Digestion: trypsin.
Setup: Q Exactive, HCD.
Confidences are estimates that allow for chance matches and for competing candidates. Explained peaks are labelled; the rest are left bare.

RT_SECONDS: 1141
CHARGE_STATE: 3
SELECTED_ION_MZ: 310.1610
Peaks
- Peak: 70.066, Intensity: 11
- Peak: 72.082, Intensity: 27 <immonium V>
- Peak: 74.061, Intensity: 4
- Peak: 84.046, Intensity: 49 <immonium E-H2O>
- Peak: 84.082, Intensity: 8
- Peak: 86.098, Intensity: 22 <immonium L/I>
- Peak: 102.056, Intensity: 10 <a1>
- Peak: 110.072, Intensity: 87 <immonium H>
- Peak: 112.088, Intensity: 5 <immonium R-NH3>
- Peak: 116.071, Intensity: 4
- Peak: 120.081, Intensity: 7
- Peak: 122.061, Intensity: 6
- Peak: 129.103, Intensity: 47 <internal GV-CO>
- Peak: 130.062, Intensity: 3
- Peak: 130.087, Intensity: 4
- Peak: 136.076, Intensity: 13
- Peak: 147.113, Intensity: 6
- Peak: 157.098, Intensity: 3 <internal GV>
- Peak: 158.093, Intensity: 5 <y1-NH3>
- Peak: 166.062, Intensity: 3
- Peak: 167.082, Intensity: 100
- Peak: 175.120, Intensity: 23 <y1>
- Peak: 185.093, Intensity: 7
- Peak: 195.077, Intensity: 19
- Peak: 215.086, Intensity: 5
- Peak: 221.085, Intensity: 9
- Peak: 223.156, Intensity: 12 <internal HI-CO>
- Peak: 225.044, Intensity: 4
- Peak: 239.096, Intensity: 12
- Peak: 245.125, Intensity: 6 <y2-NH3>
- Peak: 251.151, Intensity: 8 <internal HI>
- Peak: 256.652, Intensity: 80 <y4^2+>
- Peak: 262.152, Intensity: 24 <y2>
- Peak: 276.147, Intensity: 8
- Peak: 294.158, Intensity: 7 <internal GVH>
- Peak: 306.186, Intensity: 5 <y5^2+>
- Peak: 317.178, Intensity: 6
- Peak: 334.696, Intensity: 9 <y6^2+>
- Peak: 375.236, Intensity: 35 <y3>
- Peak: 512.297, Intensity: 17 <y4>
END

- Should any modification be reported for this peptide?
  Nope.

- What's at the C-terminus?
  It is arginine (R).

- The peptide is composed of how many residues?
  Residue count: 8.

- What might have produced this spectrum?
  EMGVHISR (confidence 0.99)

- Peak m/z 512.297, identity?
  m/z: 512.297 | Ion: y4 | Description: the last 4 residues (HISR), charge 1+